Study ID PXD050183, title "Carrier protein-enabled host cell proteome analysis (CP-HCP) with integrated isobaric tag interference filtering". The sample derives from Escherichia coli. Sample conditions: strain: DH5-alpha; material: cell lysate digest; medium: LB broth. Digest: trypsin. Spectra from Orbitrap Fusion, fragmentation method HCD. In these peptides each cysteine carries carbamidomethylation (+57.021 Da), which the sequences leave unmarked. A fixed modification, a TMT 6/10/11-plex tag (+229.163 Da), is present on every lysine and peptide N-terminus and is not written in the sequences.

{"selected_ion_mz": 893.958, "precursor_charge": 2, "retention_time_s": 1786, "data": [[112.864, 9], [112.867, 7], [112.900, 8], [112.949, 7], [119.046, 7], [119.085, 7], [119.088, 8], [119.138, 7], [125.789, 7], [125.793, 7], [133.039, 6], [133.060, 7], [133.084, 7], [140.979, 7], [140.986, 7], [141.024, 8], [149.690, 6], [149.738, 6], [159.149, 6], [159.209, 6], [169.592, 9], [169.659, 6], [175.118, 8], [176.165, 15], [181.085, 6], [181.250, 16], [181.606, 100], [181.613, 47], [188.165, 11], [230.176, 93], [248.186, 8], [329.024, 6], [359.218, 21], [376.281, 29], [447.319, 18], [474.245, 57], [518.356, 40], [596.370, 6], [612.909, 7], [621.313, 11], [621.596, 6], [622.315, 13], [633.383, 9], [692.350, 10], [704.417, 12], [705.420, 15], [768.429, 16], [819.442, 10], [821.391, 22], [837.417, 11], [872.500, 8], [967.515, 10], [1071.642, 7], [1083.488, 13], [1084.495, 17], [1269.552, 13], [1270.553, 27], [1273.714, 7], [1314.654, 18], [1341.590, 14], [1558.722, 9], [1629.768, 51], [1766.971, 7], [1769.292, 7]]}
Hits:
- EDFAEFDADAAK - 99%
Mods: only the fixed ones
Calculated monoisotopic mass: 1785.8827 Da
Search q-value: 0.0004
Organism: Escherichia coli
Neutral mass: 1785.901 Da
Residues the ladder does not order: none
Labelled peaks:
* 359.218 = b(1)+
* 376.281 = y(1)+
* 447.319 = y(2)+
* 474.245 = b(2)+
* 518.356 = y(3)+
* 621.313 = b(3)+
* 633.383 = y(4)+
* 692.350 = b(4)+
* 704.417 = y(5)+
* 819.442 = y(6)+
* 821.391 = b(5)+
* 1083.488 = b(7)+
* 1269.552 = b(9)+